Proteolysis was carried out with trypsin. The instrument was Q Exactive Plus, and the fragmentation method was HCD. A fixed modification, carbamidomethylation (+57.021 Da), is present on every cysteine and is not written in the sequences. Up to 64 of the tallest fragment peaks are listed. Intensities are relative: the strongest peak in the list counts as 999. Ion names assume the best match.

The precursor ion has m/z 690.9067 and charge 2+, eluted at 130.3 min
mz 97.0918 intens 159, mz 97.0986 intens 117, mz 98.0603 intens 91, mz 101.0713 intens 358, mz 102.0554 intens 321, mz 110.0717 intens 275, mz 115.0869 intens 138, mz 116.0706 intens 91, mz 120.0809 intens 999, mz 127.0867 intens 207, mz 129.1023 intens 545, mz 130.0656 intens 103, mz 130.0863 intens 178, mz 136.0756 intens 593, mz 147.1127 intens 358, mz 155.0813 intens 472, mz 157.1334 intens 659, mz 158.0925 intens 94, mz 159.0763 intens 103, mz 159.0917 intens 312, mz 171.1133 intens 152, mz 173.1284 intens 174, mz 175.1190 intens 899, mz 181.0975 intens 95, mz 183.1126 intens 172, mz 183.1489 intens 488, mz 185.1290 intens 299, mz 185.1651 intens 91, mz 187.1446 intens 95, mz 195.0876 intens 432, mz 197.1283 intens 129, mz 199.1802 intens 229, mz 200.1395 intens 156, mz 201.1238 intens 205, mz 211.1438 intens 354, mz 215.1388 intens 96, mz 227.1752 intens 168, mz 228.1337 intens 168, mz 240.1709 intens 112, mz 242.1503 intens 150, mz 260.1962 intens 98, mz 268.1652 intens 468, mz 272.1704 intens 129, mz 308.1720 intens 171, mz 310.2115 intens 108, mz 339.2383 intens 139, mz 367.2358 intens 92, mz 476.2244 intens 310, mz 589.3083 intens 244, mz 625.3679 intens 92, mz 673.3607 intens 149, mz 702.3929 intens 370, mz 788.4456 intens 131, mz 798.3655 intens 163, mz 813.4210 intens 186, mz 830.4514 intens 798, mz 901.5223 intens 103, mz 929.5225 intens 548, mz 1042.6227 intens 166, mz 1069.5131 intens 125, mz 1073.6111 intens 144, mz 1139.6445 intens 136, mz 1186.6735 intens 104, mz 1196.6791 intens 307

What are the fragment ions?
175.1190 y1, 476.2244 y3, 589.3083 y4, 702.3929 y5, 830.4514 y6, 929.5225 y7, 1139.6445 y9, 1196.6791 y10, 185.1290 b2, 242.1503 b3, 158.0925 y1-NH3, 813.4210 y6-NH3, 157.1334 a2, 268.1652 int LGP, 310.2115 int PLV, 367.2358 int GPLV, 101.0713 immonium Q, 159.0917 immonium W

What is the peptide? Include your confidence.
ALGPLVQLIWDR [0.99]

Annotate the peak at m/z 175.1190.
It is y1 at m/z 175.1190: the last residue (R), charge 1+.